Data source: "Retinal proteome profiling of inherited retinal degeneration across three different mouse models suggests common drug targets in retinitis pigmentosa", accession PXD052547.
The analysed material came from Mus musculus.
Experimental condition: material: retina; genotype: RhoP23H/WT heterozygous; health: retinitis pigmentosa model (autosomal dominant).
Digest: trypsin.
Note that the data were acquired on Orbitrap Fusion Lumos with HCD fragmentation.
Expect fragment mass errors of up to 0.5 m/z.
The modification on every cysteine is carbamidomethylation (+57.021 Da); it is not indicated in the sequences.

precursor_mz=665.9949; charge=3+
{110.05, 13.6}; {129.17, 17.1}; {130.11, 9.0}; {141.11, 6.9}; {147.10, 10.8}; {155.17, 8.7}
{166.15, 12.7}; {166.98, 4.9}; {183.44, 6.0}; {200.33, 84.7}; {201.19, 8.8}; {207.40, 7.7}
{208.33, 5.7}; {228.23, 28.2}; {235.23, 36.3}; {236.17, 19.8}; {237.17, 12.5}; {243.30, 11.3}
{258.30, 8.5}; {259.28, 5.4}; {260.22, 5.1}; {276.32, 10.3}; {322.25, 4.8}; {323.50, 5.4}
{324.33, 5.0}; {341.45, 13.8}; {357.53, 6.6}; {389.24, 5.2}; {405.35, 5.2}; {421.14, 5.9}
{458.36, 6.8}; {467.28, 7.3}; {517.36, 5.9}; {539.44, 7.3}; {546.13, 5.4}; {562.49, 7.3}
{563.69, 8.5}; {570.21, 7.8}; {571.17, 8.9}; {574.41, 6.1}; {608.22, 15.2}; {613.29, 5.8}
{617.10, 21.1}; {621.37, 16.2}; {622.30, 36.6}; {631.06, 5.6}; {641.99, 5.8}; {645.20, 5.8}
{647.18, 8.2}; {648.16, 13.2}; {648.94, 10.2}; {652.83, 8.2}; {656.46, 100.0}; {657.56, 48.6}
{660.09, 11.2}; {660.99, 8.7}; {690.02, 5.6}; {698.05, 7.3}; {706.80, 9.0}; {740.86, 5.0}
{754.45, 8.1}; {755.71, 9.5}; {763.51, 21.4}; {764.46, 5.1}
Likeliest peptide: NILENTPENHPDHSHLK at M+1 [low]; alternatively NILENTPEN[Deamidated]HPDHSHLK [very low]
Species: Mus musculus; Observed mass: 1994.963 Da (M+1 peak)
Fragment ions, taking the likeliest candidate: y(1) (147.10) | y(5) (621.37) | y(12)^2 (706.80) | y(13)^2 (763.51) | b(2) (228.23) | b(3) (341.45) | b(16)^3 (617.10) | y(1)-H2O (129.17) | y(4)-NH3 (467.28) | a(2) (200.33) | a(7) or y(13)-H2O^2 (754.45) | p-H2O^3 (660.09) | immonium H (110.05)